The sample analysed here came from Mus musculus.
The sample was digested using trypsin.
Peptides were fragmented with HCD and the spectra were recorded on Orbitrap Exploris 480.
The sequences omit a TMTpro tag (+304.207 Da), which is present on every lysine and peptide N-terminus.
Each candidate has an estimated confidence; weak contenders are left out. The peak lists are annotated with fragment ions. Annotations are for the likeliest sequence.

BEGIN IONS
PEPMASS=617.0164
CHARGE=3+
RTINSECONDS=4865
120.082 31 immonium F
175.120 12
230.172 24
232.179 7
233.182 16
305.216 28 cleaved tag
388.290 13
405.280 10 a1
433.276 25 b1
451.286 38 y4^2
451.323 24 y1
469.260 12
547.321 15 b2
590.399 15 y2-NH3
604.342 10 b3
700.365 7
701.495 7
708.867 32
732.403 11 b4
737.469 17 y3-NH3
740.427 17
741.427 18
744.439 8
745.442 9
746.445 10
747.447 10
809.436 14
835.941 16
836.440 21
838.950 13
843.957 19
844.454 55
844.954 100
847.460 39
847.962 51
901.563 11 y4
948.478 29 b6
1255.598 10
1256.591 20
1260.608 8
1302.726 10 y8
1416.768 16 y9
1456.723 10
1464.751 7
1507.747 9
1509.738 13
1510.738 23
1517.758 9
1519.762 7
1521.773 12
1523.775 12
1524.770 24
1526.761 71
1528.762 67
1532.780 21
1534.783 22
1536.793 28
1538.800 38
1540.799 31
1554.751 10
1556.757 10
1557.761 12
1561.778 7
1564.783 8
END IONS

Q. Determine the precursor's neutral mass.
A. The expression (m/z − 1.00728) × 3 evaluates to 1848.027 Da.

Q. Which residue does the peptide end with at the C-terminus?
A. Lysine, i.e. K.

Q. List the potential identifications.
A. QNGQTDFFRK
ID confidence: high
Lower-ranked matches: nothing close

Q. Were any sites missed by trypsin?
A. Yes, 1: after R9.

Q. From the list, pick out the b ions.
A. b1, b2, b3, b4 and b6.

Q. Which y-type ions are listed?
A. y1, y4, y8 and y9.

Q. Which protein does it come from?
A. Tenascin-R (Tnr, Q8BYI9), residues 1184 to 1193.